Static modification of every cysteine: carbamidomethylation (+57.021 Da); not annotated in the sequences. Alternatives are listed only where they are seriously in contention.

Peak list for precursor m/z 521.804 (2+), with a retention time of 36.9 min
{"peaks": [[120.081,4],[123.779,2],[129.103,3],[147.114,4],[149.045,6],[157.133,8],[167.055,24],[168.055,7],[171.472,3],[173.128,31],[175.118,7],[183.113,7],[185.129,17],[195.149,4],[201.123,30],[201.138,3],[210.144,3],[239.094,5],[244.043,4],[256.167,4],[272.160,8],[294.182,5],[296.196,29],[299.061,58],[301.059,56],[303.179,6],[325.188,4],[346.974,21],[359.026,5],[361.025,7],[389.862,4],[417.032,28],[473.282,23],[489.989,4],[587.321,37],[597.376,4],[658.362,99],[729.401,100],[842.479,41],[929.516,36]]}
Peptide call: LSLAANGIQR, 99%
Modified residues: none
Elemental formula: C44H79N15O14
Calculated monoisotopic mass: 1041.5931 Da
Protein's organism: Homo sapiens
Observed mass: 1041.593 Da
Ions assigned:
175.118  y1
303.179  y2
473.282  y4
587.321  y5
658.362  y6
729.401  y7
842.479  y8
929.516  y9
201.123  b2
183.113  b2-H2O
296.196  b3-H2O
173.128  a2
157.133  LA-CO internal
185.129  LA internal
256.167  LAA internal
272.160  SLA internal

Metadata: Sample source (organism): Homo sapiens. Fragmentation method: HCD.